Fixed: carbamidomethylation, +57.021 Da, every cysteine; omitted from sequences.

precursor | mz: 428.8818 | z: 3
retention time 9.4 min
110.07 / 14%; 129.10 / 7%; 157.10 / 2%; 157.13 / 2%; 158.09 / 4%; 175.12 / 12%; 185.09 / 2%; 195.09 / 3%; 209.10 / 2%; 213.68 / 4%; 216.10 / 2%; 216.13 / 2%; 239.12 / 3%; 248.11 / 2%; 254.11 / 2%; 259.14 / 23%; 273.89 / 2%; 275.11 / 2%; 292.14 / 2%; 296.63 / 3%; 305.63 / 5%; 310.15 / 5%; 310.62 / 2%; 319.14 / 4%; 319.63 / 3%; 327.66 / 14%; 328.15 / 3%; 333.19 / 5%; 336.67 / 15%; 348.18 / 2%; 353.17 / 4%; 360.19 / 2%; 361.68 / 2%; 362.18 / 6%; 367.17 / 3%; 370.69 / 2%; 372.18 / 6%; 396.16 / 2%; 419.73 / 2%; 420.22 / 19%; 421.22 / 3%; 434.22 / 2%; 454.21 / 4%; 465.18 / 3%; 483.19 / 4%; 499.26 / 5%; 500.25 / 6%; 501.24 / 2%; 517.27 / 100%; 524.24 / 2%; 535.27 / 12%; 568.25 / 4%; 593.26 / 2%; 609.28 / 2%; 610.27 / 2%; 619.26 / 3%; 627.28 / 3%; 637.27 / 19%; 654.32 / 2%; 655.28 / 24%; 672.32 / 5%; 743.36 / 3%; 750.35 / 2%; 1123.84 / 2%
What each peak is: 175.12 [y1], 333.19 [y3], 420.22 [y4], 517.27 [y5], 259.14 [y5++], 310.15 [b3], 367.17 [b4], 454.21 [b5], 568.25 [b6], 655.28 [b7], 158.09 [y1-NH3], 499.26 [y5-H2O], 500.25 [y5-NH3], 292.14 [b3-H2O], 637.27 [b7-H2O], 319.14 [b7-H2O++], 319.63 [b7-NH3++], 750.35 [b8-H2O], 157.10 [int(PS-CO)], 185.09 [int(PS)], 195.09 [int(HG)], 239.12 [int(TH)], 396.16 [int(HGSN)], 110.07 [Imm-H]
Hits:
* ATHGSNSLPSSAR, probability 0.99
Modified residues: none
Elemental formula: C51H85N19O20
Intensity explained: 65%
Precursor neutral mass: 1283.624 Da
Residues whose order the peaks leave open: A1-H3, S11-A12

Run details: Organism(s): Homo sapiens. Sample details: treatment: anti-DDX4 immunoprecipitation; extract: immunoprecipitate. Proteolysis was carried out with trypsin. Acquired on LTQ Orbitrap Elite with HCD.